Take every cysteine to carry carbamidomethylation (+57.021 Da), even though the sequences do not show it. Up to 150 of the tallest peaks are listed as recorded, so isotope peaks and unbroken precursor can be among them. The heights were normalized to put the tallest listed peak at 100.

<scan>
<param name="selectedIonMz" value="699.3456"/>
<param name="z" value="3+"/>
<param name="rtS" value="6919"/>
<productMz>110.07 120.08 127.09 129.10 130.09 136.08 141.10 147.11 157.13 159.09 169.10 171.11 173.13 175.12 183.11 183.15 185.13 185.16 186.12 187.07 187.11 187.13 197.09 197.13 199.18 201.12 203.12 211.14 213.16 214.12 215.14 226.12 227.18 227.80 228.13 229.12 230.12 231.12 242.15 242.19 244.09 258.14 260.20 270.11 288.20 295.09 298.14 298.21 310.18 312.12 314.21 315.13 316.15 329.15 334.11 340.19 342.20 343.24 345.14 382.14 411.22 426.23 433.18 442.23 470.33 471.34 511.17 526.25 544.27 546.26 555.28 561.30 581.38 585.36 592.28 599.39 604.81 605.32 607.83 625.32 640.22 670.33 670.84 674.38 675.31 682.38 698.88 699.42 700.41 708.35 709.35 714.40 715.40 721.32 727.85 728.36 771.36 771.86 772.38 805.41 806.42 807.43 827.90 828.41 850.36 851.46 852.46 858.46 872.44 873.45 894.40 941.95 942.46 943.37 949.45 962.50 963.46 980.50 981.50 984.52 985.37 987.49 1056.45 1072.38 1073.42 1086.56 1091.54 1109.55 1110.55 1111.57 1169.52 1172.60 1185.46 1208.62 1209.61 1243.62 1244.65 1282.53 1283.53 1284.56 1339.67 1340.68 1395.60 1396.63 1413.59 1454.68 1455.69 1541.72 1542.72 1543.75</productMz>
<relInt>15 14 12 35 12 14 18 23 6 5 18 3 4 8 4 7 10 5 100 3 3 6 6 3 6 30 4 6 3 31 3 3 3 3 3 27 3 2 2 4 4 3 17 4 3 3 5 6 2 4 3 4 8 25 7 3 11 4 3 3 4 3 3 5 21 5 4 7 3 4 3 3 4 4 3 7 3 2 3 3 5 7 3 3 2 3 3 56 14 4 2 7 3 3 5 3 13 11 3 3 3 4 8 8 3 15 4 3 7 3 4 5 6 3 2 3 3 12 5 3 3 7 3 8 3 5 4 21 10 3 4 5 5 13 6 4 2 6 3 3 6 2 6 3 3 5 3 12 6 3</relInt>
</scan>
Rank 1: NVDLLSDMVQ[Deamidated]EHDEPILK
Confidence: confident
Alternative assignments: none close
Modified residues: deamidation on Q10 | Calculated mass: 2095.0143 Da | Bonds covered: 14 of 17 | Residues whose order the peaks leave open: N1-V2, D13-E14, P15-I16
Matched peaks: 186.12 a2 | 129.10 y1-18 | 214.12 b2 | 201.12 int(LS) | 229.12 int(DL) | 329.15 b3 | 147.11 y1 | 1109.55 y9 | 470.33 y4 | 260.20 y2 | 851.46 y7 | 110.07 imm(H) | 1208.62 y10 | 771.36 y13^2 | 130.09 y1-17 | 1541.72 y13 | 980.50 y8 | 771.86 y13^2+i | 342.20 int(DLL) | 1110.55 y9+i | 827.90 y14^2 | 316.15 int(LSD) | 828.41 y14^2+i | 714.40 y6 | 987.49 b9 | 670.33 y11^2 | 334.11 int(SDM) | 183.15 int(PI-28) | 1542.72 y13+i | 199.18 int(LL-28) | 187.13 a2+i | 1339.67 y11 | 211.14 int(PI) | 197.09 b2-17 | 1209.61 y10+i | 942.46 y16^2+i | 981.50 y8+i | 941.95 y16^2 | 471.34 y4+i | 1454.68 y12 | 727.85 y12^2 | 298.14 int(LSD-18) | 442.23 b4 | 173.13 int(LS-28) | 242.19 y2-18 | 312.12 b3-17 | 1091.54 y9-18 | 852.46 y7+i | 183.11 int(LS-18) | 203.12 int(MV-28) | 227.18 int(LL) | 1455.69 y12+i | 670.84 y11^2+i | 604.81 y10^2 | 340.19 int(EPI) | 625.32 b6-17 | 555.28 y9^2 | 962.50 y8-18 | 426.23 y7^2 | 230.12 int(DL)+i | 715.40 y6+i | 382.14 int(EHD) | 314.21 int(LLS) | 1340.68 y11+i | 231.12 int(MV)

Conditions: Derived from Mus musculus. The digestion used trypsin. MS/MS on Orbitrap Exploris 480, fragmentation by HCD.